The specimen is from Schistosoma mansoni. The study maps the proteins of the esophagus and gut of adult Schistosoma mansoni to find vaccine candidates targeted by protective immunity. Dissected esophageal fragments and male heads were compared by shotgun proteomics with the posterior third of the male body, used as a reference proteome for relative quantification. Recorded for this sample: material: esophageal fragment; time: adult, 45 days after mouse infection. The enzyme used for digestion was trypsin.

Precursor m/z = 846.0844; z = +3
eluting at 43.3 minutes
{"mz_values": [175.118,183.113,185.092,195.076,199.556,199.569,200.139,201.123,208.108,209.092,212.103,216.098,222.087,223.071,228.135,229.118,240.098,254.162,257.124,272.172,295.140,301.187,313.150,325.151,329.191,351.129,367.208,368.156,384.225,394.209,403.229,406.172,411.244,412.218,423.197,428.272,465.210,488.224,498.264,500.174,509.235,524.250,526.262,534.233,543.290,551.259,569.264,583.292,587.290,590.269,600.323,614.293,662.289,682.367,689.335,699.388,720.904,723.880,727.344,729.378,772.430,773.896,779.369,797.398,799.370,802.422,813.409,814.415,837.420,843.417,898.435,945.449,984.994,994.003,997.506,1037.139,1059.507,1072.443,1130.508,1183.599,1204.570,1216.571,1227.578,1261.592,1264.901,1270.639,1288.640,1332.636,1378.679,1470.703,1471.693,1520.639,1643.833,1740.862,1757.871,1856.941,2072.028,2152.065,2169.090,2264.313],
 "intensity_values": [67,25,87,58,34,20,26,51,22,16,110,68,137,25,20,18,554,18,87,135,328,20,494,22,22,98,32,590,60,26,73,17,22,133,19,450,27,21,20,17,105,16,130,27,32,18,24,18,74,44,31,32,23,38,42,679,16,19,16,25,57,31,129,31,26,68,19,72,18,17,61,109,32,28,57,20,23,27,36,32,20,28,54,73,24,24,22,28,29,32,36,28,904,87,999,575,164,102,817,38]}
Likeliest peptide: (pyro)-QQQPSQVNPTGTSSVVTDVGDRPR
Chance of being right: 0.99
Competing matches: none
Modifications: cyclisation to pyroglutamate on the N-terminus; Formula: C104H170N34O40; Calculated mass: 2535.2314 Da; Mass error: +0.0 ppm; Matched intensity: 83%; Backbone bonds with an ion: 13 of 23; From protein: Ubiquilin 1,2, putative (G4M0X2); Location: 76-99; Taxon: Schistosoma mansoni; Precursor neutral mass: 2535.231 Da; Order not fixed by the main ion series: Q1-Q2, S5-Q6, T10-T17, G20-D21
Peak assignments: 175.118 = y1; 183.113 = int VT-H2O; 185.092 = int PS; 200.139 = int QV-CO; 201.123 = int VT; 212.103 = a2; 216.098 = int SQ; 222.087 = b2-H2O; 223.071 = b2-NH3; 228.135 = int QV; 240.098 = b2; 254.162 = y2-H2O; 257.124 = int QQ; 272.172 = y2; 295.140 = int QPS-H2O; 313.150 = int QPS; 351.129 = b3-NH3; 368.156 = b3; 411.244 = y3-NH3; 412.218 = int PSQV; 428.272 = y3; 465.210 = b4; 526.262 = int PSQVN; 534.233 = b5-H2O; 583.292 = y5-NH3; 600.323 = y5; 662.289 = b6-H2O; 682.367 = y6-NH3; 699.388 = y6; 773.896 = y15²⁺; 779.369 = b7; 797.398 = y7-NH3; 813.409 = y16-H2O²⁺; 814.415 = y7; 898.435 = y8-NH3; 997.506 = y9-NH3; 1130.508 = b11-H2O; 1183.599 = y11-NH3; 1270.639 = y12-NH3; 1643.833 = y16; 1740.862 = y17-NH3; 1757.871 = y17; 1856.941 = y18; 2072.028 = y20; 2152.065 = y21-NH3; 2169.090 = y21